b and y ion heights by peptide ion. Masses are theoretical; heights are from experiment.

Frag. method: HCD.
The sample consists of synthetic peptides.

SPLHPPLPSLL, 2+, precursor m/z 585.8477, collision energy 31
132.102[22] y1
185.092[19] b2
245.186[30] y2
298.176[11] b3
371.716[6] b7(2+)
420.242[12] b8(2+)
429.271[31] y4
435.235[43] b4
463.758[17] b9(2+)
532.288[5] b5
629.341[5] b6
736.460[13] y7
742.425[100] b7
926.509[59] b9
1039.594[25] b10

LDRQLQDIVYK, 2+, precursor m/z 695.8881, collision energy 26
147.113[30] y1
229.118[2] b2
310.176[100] y2
385.219[5] b3
409.245[23] y3
435.227[18] b7(2+)
491.769[22] b8(2+)
513.278[2] b4
522.329[39] y4
541.304[11] b9(2+)
581.833[43] y9(2+)
622.835[3] b10(2+)
626.362[4] b5
637.356[5] y5
639.346[2] y10(2+)
754.421[8] b6
765.414[2] y6
869.448[53] b7
878.498[1] y7
982.532[28] b8
1006.557[3] y8
1081.600[75] b9
1244.663[23] b10

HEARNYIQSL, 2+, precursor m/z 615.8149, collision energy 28
110.071[25] immonium H
132.102[10] y1
219.134[19] y2
267.109[20] b2
347.193[8] y3
386.180[14] b6(2+)
442.722[27] b7(2+)
494.247[2] b4
506.752[100] b8(2+)
550.268[46] b9(2+)
608.290[2] b5
771.353[15] b6
884.437[45] b7
893.484[3] y7
964.521[27] y8
1012.496[21] b8
1093.564[24] y9
1099.528[2] b9

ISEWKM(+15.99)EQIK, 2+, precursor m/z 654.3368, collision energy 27
147.113[21] y1
201.123[13] b2
260.197[10] y2
330.166[13] b3
388.255[5] y3
489.758[31] y7(2+)
516.245[9] b4
517.298[6] y4
524.742[6] b8(2+)
554.279[35] y8(2+)
581.284[2] b9(2+)
597.795[100] y9(2+)
664.333[23] y5
792.428[28] y6
920.418[5] b7
978.508[27] y7
1048.477[16] b8
1107.550[12] y8
1161.561[9] b9
1194.582[7] y9

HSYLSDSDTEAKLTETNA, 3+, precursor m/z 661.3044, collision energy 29
204.098[68] y2
388.162[64] b3
453.185[17] b8(2+)
501.246[70] b4
503.709[55] b9(2+)
703.305[44] b6
724.339[83] b13(2+)
774.862[70] b14(2+)
839.384[80] b15(2+)
847.452[22] y8
889.908[30] b16(2+)
905.364[100] b8
1006.411[53] b9
1135.454[59] b10
1206.491[96] b11

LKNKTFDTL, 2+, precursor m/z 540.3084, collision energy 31
132.102[20] y1
233.150[35] y2
242.186[25] b2
424.237[10] b7(2+)
474.761[28] b8(2+)
483.766[59] y8(2+)
596.293[7] y5
724.388[15] y6
732.440[10] b6
838.430[100] y7
847.467[27] b7
948.515[22] b8
966.525[20] y8

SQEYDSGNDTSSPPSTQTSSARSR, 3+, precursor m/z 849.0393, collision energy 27
216.098[66] b2
332.180[3] y6(2+)
345.140[34] b3
382.704[6] y7(2+)
446.733[6] y8(2+)
497.257[3] y9(2+)
508.204[5] b4
540.773[3] y10(2+)
589.300[10] y11(2+)
623.231[4] b5
637.826[65] y12(2+)
681.342[13] y13(2+)
710.263[2] b6
724.858[18] y14(2+)
775.382[28] y15(2+)
832.895[17] y16(2+)
889.917[11] y17(2+)
918.428[39] y18(2+)
961.944[53] y19(2+)
1019.457[70] y20(2+)
1100.989[67] y21(2+)
1165.510[100] y22(2+)

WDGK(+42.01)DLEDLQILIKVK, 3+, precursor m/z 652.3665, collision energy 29
147.113[14] y1
246.181[15] y2
300.726[2] y5(2+)
302.114[16] b2
357.268[8] y6(2+)
359.135[3] b3
374.276[32] y3
421.297[4] y7(2+)
477.839[13] y8(2+)
487.360[30] y4
529.241[9] b4
535.353[9] y9(2+)
557.756[3] b9(2+)
599.874[7] y10(2+)
600.444[58] y5
644.267[12] b5
656.416[17] y11(2+)
713.528[60] y6
713.929[32] y12(2+)
757.352[4] b6
798.982[10] y13(2+)
827.493[100] y14(2+)
841.587[29] y7
885.006[88] y15(2+)
886.394[3] b7
954.671[8] y8
1001.421[31] b8
1069.698[18] y9
1114.505[3] b9
1198.741[12] y10
1242.564[10] b10
1311.825[3] y11
1426.852[8] y12

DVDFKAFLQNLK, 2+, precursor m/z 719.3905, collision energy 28
147.113[30] y1
215.103[40] b2
260.197[20] y2
330.130[100] b3
374.240[20] y3
477.198[20] b4
502.298[20] y4
554.829[20] y9(2+)
612.343[10] y10(2+)
615.382[20] y5
676.330[20] b6
762.451[30] y6
833.488[50] y7
961.583[10] y8

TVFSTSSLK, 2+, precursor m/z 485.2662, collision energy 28
147.113[3] y1
201.123[26] b2
260.197[1] y2
347.229[2] y3
348.192[1] b3
385.208[3] y7(2+)
434.261[3] y4
535.309[6] y5
622.341[19] y6
769.409[100] y7
868.477[2] y8